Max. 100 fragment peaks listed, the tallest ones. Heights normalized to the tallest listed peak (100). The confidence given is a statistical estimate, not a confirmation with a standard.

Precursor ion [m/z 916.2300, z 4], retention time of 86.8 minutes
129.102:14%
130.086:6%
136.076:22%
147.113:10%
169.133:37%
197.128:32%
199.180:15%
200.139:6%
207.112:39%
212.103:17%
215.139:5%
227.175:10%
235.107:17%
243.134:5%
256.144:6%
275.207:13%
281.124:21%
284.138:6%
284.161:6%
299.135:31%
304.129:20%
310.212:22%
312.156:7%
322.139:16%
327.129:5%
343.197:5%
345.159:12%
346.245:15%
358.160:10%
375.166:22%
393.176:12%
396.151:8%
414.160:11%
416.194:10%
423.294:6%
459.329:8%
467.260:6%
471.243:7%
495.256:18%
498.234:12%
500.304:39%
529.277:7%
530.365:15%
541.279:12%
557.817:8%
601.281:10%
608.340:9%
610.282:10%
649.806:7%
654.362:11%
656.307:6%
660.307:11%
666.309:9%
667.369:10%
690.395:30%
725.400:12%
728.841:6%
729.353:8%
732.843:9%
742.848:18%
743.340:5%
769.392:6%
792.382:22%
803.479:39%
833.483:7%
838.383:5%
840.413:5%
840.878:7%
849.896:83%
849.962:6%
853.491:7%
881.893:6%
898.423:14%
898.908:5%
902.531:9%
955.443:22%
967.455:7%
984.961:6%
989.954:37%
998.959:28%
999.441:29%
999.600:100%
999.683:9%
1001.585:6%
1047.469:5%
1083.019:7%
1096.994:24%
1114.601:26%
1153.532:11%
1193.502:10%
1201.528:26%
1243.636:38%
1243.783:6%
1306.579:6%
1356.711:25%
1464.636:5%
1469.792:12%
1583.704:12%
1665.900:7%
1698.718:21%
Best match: AYSALGSHREEPWVDPNSPVLLEDPVLC(cam)ALAKK
Confidence: near certain
Formula: C164H257N43O50S
Error: +8.2 ppm
Intensity explained: 70%
Bonds covered: 20 of 32
Order not fixed by the main ion series: A1-Y2, L5-E11, P19-E23, P25-V26
Ions assigned:
129.102,y1-H2O
130.086,y1-NH3
136.076,immonium Y
147.113,y1
169.133,internal PV-CO
197.128,internal PV
199.180,internal LL-CO
200.139,internal AK
207.112,a2
212.103,internal PN
215.139,internal LE-CO
227.175,internal LL
235.107,b2
243.134,internal LE
256.144,internal PW-CO
275.207,y2
281.124,internal PNS-H2O
284.138,internal PW
284.161,internal SPV
299.135,internal PNS
304.129,b3-H2O
310.212,internal PVL
312.156,internal VDP
322.139,b3
327.129,internal DPN
345.159,internal LC(cam)A
346.245,y3
358.160,internal LED
375.166,b4-H2O
393.176,b4
414.160,internal DPNS
416.194,internal C(cam)ALA
423.294,internal PVLL
459.329,y4
471.243,internal LLED
495.256,internal PNSPV
498.234,internal PWVD
500.304,y9^2+
530.365,y5
541.279,internal PVLC(cam)A
557.817,y10^2+
601.281,b11^2+
608.340,internal PNSPVL
649.806,b12^2+
654.362,internal PVLC(cam)AL
666.309,b18^3+
667.369,internal PVLLED
690.395,y6
742.848,b13^2+
792.382,b14^2+
803.479,y7
833.483,y15^2+
849.896,b15^2+
898.423,b16^2+
955.443,b17^2+
989.954,b18-H2O^2+
998.959,b18^2+
999.600,y9

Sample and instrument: Sample from Homo sapiens. Experimental condition: clinical group: histologically normal; time: fetal; material: liver; extract: basic reversed-phase peptide fractionation; method: basic reversed-phase fractionation, LTQ Orbitrap Elite; fraction: 27. Spectra were acquired by HCD fragmentation.